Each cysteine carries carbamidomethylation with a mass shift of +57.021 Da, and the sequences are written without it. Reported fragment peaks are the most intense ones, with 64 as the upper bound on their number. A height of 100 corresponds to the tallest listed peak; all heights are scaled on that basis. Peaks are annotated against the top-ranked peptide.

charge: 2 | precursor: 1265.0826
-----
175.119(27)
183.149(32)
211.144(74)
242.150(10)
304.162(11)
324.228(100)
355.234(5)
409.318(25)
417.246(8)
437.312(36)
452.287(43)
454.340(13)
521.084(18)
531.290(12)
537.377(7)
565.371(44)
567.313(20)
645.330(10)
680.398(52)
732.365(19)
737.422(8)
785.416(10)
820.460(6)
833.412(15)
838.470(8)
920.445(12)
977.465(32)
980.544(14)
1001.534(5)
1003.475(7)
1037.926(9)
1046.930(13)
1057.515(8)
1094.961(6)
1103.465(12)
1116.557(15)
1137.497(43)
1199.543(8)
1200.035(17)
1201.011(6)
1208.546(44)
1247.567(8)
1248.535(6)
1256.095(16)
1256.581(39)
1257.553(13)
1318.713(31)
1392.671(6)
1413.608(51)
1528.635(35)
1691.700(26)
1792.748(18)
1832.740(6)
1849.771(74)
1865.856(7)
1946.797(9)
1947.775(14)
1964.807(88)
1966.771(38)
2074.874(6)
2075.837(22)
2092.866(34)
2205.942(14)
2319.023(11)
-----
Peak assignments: 175.119 = y1+, 183.149 = a2+, 211.144 = b2+, 242.150 = internal LQ, 304.162 = y2+, 324.228 = b3+, 355.234 = internal LLQ, 409.318 = a4+, 417.246 = y3+, 437.312 = b4+, 452.287 = internal PLLQ, 531.290 = y4+, 537.377 = a5+, 565.371 = b5+, 567.313 = internal PLLQN[Deamidated], 645.330 = y5+, 680.398 = b6+, 732.365 = y6+, 737.422 = b7+, 820.460 = b8-H2O+, 833.412 = y7+, 838.470 = b8+, 920.445 = y8+, 977.465 = y9+, 1001.534 = b9+, 1037.926 = y18-H2O++, 1046.930 = y18++, 1094.961 = y19-NH3++, 1103.465 = y19++, 1116.557 = b10+, 1137.497 = y10+, 1199.543 = y21-H2O++, 1200.035 = y21-NH3++, 1208.546 = y21++, 1248.535 = y11-H2O+, 1256.581 = p-NH3++, 1392.671 = b12+, 1413.608 = y12+, 1528.635 = y13+, 1691.700 = y14+, 1792.748 = y15+, 1832.740 = y16-NH3+, 1849.771 = y16+, 1946.797 = y17-H2O+, 1947.775 = y17-NH3+, 1964.807 = y17+, 2075.837 = y18-NH3+, 2092.866 = y18+, 2205.942 = y19+, 2319.023 = y20+
Best hit: IPLLQN[Deamidated]GTYDFECGSTSNNLER
Reliability: secure, 99%
PTMs: deamidation on N6; Chemical formula: C107H165N29O40S; Calculated monoisotopic mass: 2528.1489 Da; Precursor mass error: +0.7 ppm; Intensity explained: 87%; Cleavages seen: 20 of 21; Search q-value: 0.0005; Order not fixed by the main ion series: F11-E12

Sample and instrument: Species of origin: Photorhabdus laumondii. The proteins had been digested by trypsin. Instrument: Q Exactive.